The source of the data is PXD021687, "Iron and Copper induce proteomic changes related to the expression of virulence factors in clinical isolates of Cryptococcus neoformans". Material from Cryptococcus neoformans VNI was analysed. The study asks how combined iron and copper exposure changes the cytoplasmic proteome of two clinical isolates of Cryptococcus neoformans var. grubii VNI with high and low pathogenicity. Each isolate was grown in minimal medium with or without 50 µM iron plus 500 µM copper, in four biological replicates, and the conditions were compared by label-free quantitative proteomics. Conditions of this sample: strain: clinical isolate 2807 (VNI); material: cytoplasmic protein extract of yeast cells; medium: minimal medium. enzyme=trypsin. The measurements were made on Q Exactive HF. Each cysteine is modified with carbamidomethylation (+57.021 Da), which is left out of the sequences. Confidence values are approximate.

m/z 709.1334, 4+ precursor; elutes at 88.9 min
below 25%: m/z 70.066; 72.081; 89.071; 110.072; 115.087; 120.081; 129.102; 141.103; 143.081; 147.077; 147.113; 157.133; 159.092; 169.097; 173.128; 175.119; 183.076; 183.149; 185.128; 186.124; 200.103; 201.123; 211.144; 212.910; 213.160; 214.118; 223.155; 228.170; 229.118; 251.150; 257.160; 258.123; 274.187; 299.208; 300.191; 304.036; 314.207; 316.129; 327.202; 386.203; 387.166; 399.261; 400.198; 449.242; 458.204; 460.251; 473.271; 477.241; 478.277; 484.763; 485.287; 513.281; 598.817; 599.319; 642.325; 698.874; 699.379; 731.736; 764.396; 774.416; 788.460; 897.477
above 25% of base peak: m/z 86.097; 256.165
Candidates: {"AAIAWEAGKPLSIETVEVAPPKDGEVR": "strong"}
Formula: C127H205N33O40
Precursor mass error: +0.8 ppm
Share of listed intensity explained: 76%
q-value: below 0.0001
Taxon: Cryptococcus neoformans
Precursor neutral mass: 2832.504 Da
Order not fixed by the main ion series: A7-E14, T15-V16, E17-V18, P20-D23, G24-E25
What each peak is:
y1: 175.119
y2: 274.187
y4: 460.251
y8: 897.477
y8^2: 449.242
y9^2: 484.763
y11^2: 598.817
y13^2: 698.874
y22^3: 774.416
b2: 143.081
b3: 256.165
b4: 327.202
b5: 513.281
b6: 642.325
y2-NH3: 257.160
y3-NH3: 386.203
a2: 115.087
a3: 228.170
a4: 299.208
a5: 485.287
int. AP-CO: 141.103
int. AI-CO: 157.133
int. AP: 169.097
int. LS-CO: 173.128
int. PL-CO: 183.149
int. AI: 185.128
int. GK: 186.124
int. LS: 201.123
int. PL: 211.144
int. VE: 229.118
int. AW: 258.123
int. LSI: 314.207
int. WE: 316.129
int. AWE: 387.166
int. AWEA: 458.204
Imm-P: 70.066
Imm-V: 72.081
Imm-L/I: 86.097
Imm-W: 159.092
y11^2 iso1: 599.319
y13^2 iso1: 699.379